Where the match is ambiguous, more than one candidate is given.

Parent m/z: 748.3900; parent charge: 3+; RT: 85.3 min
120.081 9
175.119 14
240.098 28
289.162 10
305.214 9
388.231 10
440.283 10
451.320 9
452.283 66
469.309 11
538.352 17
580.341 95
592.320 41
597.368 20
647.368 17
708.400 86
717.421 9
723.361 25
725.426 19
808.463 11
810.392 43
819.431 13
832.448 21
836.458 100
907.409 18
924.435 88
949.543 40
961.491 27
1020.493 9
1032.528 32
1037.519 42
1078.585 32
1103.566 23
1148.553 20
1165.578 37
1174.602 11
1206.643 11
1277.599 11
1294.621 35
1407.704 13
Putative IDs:
- (+304.21)-FQQQLEQLNSMGFVNR 0.99
Formula: C92[13C]7H156N26[15N]2O29S; Error: -0.3 ppm; Matched intensity: 78%; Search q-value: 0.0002; Protein match: Ubiquilin-4 (Ubqln4, D4A3P1); Residues: 553-568; Protein's organism: Rattus norvegicus
Assigned peaks:
175.119  y1 +R
289.162  y2 +N
388.231  y3 +V
592.320  y5 +GF
723.361  y6 +M
810.392  y7 +S
924.435  y8 +N
1037.519  y9 +L
1165.578  y10 +Q
1294.621  y11 +E
1407.704  y12 +L
452.283  b1 +(+304.21)-F
580.341  b2 +Q
708.400  b3 +Q
836.458  b4 +Q
949.543  b5 +L
1078.585  b6 +E
1206.643  b7 +Q
907.409  y8-NH3
1020.493  y9-NH3
1148.553  y10-NH3
1277.599  y11-NH3
819.431  b4-NH3
808.463  a4
120.081  immonium F
305.214  whole tag

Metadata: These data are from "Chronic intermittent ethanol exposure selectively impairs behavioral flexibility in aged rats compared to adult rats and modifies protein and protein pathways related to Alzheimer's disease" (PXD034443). Sample source (organism): Rattus norvegicus. Sample details: material: hippocampus; time: aged (70 weeks old at start); tmt mix: ethanol gavage and water gavage rats; fraction: 11. Proteins were digested with trypsin. MS instrument: Q Exactive HF.